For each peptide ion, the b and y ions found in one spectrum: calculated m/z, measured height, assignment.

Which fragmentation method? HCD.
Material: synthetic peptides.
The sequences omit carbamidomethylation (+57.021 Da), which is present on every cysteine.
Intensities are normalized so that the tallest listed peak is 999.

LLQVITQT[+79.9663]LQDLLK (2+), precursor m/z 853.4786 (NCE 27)
moz 147.113; abundance 300; ann y1
moz 227.175; abundance 220; ann b2
moz 260.197; abundance 300; ann y2
moz 355.234; abundance 999; ann b3
moz 454.302; abundance 769; ann b4
moz 488.308; abundance 360; ann y4
moz 567.386; abundance 250; ann b5
moz 616.366; abundance 230; ann y5
moz 729.451; abundance 220; ann y6
moz 740.395; abundance 529; ann y12²⁺
moz 1139.571; abundance 659; ann y9
moz 1252.655; abundance 430; ann y10
moz 1351.723; abundance 599; ann y11

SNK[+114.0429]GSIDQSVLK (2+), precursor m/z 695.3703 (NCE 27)
moz 147.113; abundance 140; ann y1
moz 202.082; abundance 50; ann b2
moz 260.197; abundance 160; ann y2
moz 359.265; abundance 40; ann y3
moz 444.220; abundance 380; ann b3
moz 446.297; abundance 90; ann y4
moz 501.242; abundance 60; ann b4
moz 574.356; abundance 110; ann y5
moz 588.274; abundance 50; ann b5
moz 594.833; abundance 529; ann y10²⁺
moz 651.854; abundance 80; ann y11²⁺
moz 689.383; abundance 210; ann y6
moz 701.358; abundance 30; ann b6
moz 802.467; abundance 150; ann y7
moz 816.385; abundance 30; ann b7
moz 889.499; abundance 240; ann y8
moz 944.443; abundance 30; ann b8
moz 946.520; abundance 999; ann y9
moz 1031.475; abundance 20; ann b9
moz 1130.544; abundance 60; ann b10
moz 1188.658; abundance 80; ann y10
moz 1243.628; abundance 50; ann b11

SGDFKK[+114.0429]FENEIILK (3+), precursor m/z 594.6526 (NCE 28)
moz 145.061; abundance 539; ann b2
moz 147.113; abundance 480; ann y1
moz 260.088; abundance 629; ann b3
moz 260.197; abundance 460; ann y2
moz 373.281; abundance 260; ann y3
moz 389.198; abundance 80; ann b6²⁺
moz 407.156; abundance 80; ann b4
moz 462.732; abundance 180; ann b7²⁺
moz 486.365; abundance 270; ann y4
moz 503.284; abundance 50; ann y8²⁺
moz 527.254; abundance 200; ann b8²⁺
moz 535.251; abundance 30; ann b5
moz 584.275; abundance 80; ann b9²⁺
moz 615.408; abundance 250; ann y5
moz 624.353; abundance 120; ann y9²⁺
moz 648.796; abundance 210; ann b10²⁺
moz 688.401; abundance 460; ann y10²⁺
moz 705.338; abundance 370; ann b11²⁺
moz 729.451; abundance 859; ann y6
moz 761.935; abundance 859; ann y11²⁺
moz 777.389; abundance 130; ann b6
moz 818.422; abundance 90; ann b13²⁺
moz 819.448; abundance 999; ann y12²⁺
moz 847.959; abundance 539; ann y13²⁺
moz 858.493; abundance 559; ann y7
moz 924.457; abundance 40; ann b7
moz 1005.562; abundance 210; ann y8
moz 1053.500; abundance 50; ann b8
moz 1247.699; abundance 60; ann y9
moz 1409.670; abundance 30; ann b11

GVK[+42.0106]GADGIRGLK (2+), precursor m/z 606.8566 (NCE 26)
moz 147.113; abundance 160; ann y1
moz 157.097; abundance 60; ann b2
moz 317.218; abundance 20; ann y3
moz 327.203; abundance 290; ann b3
moz 384.224; abundance 50; ann b4
moz 455.261; abundance 60; ann b5
moz 473.319; abundance 30; ann y4
moz 477.262; abundance 10; ann b10²⁺
moz 528.812; abundance 999; ann y10²⁺
moz 533.804; abundance 20; ann b11²⁺
moz 570.288; abundance 130; ann b6
moz 578.346; abundance 50; ann y11²⁺
moz 643.425; abundance 380; ann y6
moz 758.452; abundance 140; ann y7
moz 829.489; abundance 90; ann y8
moz 886.510; abundance 689; ann y9
moz 896.495; abundance 20; ann b9
moz 1056.616; abundance 120; ann y10
moz 1066.600; abundance 140; ann b11

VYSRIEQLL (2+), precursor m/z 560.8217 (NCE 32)
moz 132.102; abundance 200; ann y1
moz 245.186; abundance 150; ann y2
moz 263.139; abundance 90; ann b2
moz 373.245; abundance 10; ann y3
moz 374.703; abundance 30; ann b6²⁺
moz 438.732; abundance 50; ann b7²⁺
moz 495.274; abundance 20; ann b8²⁺
moz 506.272; abundance 70; ann b4
moz 619.356; abundance 40; ann b5
moz 748.399; abundance 430; ann b6
moz 771.472; abundance 20; ann y6
moz 858.504; abundance 430; ann y7
moz 876.457; abundance 999; ann b7
moz 989.541; abundance 230; ann b8
moz 1021.568; abundance 160; ann y8

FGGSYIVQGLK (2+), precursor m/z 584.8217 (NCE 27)
moz 147.113; abundance 130; ann y1
moz 205.097; abundance 589; ann b2
moz 260.197; abundance 30; ann y2
moz 262.119; abundance 250; ann b3
moz 317.218; abundance 250; ann y3
moz 349.151; abundance 150; ann b4
moz 410.750; abundance 40; ann y7²⁺
moz 445.277; abundance 240; ann y4
moz 454.266; abundance 10; ann y8²⁺
moz 482.777; abundance 20; ann y9²⁺
moz 512.214; abundance 90; ann b5
moz 544.345; abundance 589; ann y5
moz 625.298; abundance 60; ann b6
moz 657.429; abundance 599; ann y6
moz 724.366; abundance 30; ann b7
moz 820.493; abundance 589; ann y7
moz 852.425; abundance 20; ann b8
moz 907.525; abundance 290; ann y8
moz 909.446; abundance 10; ann b9
moz 964.546; abundance 789; ann y9
moz 1021.568; abundance 999; ann y10

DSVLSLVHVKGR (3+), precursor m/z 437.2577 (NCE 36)
moz 175.119; abundance 100; ann y1
moz 203.066; abundance 210; ann b2
moz 232.140; abundance 120; ann y2
moz 298.685; abundance 689; ann y5²⁺
moz 302.135; abundance 40; ann b3
moz 348.219; abundance 280; ann y6²⁺
moz 360.235; abundance 360; ann y3
moz 404.761; abundance 130; ann y7²⁺
moz 448.277; abundance 450; ann y8²⁺
moz 459.304; abundance 609; ann y4
moz 504.819; abundance 240; ann y9²⁺
moz 554.353; abundance 30; ann y10²⁺
moz 596.363; abundance 999; ann y5
moz 695.431; abundance 420; ann y6
moz 808.515; abundance 130; ann y7
moz 895.547; abundance 250; ann y8
moz 1008.631; abundance 20; ann y9

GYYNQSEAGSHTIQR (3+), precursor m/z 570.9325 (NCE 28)
moz 175.119; abundance 100; ann y1
moz 221.092; abundance 210; ann b2
moz 303.178; abundance 60; ann y2
moz 327.688; abundance 20; ann y5²⁺
moz 371.204; abundance 10; ann y6²⁺
moz 384.155; abundance 90; ann b3
moz 399.714; abundance 60; ann y7²⁺
moz 416.262; abundance 60; ann y3
moz 435.233; abundance 170; ann y8²⁺
moz 499.754; abundance 110; ann y9²⁺
moz 517.309; abundance 110; ann y4
moz 543.270; abundance 649; ann y10²⁺
moz 607.300; abundance 370; ann y11²⁺
moz 626.257; abundance 20; ann b5
moz 654.368; abundance 80; ann y5
moz 664.321; abundance 999; ann y12²⁺
moz 741.400; abundance 50; ann y6
moz 745.853; abundance 919; ann y13²⁺
moz 798.422; abundance 170; ann y7
moz 869.459; abundance 190; ann y8
moz 998.501; abundance 90; ann y9
moz 1085.533; abundance 160; ann y10